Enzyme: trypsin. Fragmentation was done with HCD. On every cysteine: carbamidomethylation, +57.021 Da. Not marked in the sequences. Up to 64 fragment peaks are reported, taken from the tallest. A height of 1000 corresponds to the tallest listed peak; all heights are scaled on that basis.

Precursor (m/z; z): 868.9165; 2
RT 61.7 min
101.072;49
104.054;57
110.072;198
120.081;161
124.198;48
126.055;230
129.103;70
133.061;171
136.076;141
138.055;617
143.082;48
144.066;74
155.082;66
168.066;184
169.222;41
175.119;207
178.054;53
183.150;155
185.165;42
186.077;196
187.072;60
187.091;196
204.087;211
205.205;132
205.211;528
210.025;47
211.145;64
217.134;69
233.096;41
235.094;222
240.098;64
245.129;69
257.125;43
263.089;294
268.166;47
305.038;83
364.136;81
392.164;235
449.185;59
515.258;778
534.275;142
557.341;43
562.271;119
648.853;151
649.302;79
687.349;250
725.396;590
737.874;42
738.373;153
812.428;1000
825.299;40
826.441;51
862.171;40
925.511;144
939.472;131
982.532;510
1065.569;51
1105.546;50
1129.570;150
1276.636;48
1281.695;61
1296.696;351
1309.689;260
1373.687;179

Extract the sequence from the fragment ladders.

Precursor record: m/z 868.9165 | charge 2+ | neutral mass 1735.818 Da.

y fragments, read from the C-terminus, starting with one water and one proton (19.018):
y1 175.119: +156.101 = R
y 515.258: +340.139 = a gap that this step does not resolve
y 725.396: +210.138 = a gap that fits L/I + P (order open)
y 812.428: +87.032 = S
y 925.511: +113.083 = L/I
y 982.532: +57.021 = G
y 1129.570: +147.038 = M(+15.99)
y 1276.636: +147.066 = F
y 1373.687: +97.051 = P
MH+ - last y ion: 363.14 = a gap that this step does not resolve

b series read N-terminus first; origin at a proton (1.007):
b2 263.089: +262.082 = a gap that fits D + F, or D + M(+15.99), or M + M (order open)
b3 364.136: +101.047 = T

What the steps support is <262.082>TPFM[Oxidation]GLS<210.138><340.139>R; they leave the rest open. Each L may be isoleucine.

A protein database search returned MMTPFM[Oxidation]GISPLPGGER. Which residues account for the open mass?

The gap of 262.082 is MM, calculated 262.081.
The gap of 210.138 is PL, calculated 210.137.
The gap of 340.139 is PGGE, calculated 340.138.
Whole peptide: calculated 1735.810 Da, measured 1735.818.

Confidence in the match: firm, 99%
Fragment ions: 104.054 immonium M | 120.081 immonium F | 155.082 PG internal | 175.119 y1 | 183.150 PL-28 internal | 187.072 GE internal | 211.145 PL internal | 217.134 PF-28 internal | 233.096 MT internal | 235.094 a2 | 245.129 PF internal | 263.089 b2 | 268.166 LPG internal | 364.136 b3 | 392.164 PFM[Oxidation] internal | 449.185 PFM[Oxidation]G internal | 515.258 y5 | 562.271 PFM[Oxidation]GI internal | 649.302 PFM[Oxidation]GIS internal | 687.349 y13^2 | 725.396 y7 | 737.874 y14^2 | 812.428 y8 | 925.511 y9 | 982.532 y10 | 1065.569 y11-64 | 1129.570 y11 | 1276.636 y12 | 1309.689 y13-64 | 1373.687 y13